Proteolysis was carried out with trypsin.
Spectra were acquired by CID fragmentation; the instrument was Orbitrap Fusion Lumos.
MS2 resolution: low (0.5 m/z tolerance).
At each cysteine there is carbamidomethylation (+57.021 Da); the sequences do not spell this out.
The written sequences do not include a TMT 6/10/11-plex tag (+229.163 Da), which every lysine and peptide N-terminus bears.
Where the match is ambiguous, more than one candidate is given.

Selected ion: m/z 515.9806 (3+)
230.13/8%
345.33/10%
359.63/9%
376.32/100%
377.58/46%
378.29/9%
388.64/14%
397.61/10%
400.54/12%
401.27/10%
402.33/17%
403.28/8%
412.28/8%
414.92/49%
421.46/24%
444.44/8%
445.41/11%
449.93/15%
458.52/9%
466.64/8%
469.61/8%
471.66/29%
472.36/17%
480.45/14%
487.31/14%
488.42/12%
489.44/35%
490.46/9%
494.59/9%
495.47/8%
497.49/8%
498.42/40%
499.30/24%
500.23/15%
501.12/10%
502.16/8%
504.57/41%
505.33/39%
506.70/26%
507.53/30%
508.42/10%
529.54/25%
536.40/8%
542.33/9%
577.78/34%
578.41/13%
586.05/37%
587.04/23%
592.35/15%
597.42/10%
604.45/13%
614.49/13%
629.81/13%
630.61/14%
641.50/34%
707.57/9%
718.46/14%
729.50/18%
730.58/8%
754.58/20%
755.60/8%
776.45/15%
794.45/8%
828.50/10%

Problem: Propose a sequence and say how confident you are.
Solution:
1. TAIVDVNDLK (0.99)

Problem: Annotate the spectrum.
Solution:
  376.32 y(1)
  414.92 b(6)^2
  586.05 b(9)^2
  489.44 y(2)
  529.54 b(8)^2
  729.50 b(5)
  402.33 b(2)
  718.46 y(4)
  487.31 a(3)
  614.49 b(4)
  604.45 y(3)
  828.50 b(6)
  490.46 y(2) 13C
  730.58 b(5) 13C
  466.64 y(6)^2

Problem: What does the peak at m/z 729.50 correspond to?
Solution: The peak at m/z 729.50 is assigned to b(5), which represents the first 5 residues (TAIVD), charge 1+.

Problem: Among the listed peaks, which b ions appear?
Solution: b2, b4, b5, b6, b8 and b9.

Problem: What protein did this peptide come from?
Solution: F420-0:Gamma-glutamyl ligase (Synpcc7942_2400, Q31KI9), residues 336 to 345; the same sequence is also encoded elsewhere (other genes: 1).

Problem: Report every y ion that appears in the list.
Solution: y1, y2, y3, y4 and y6.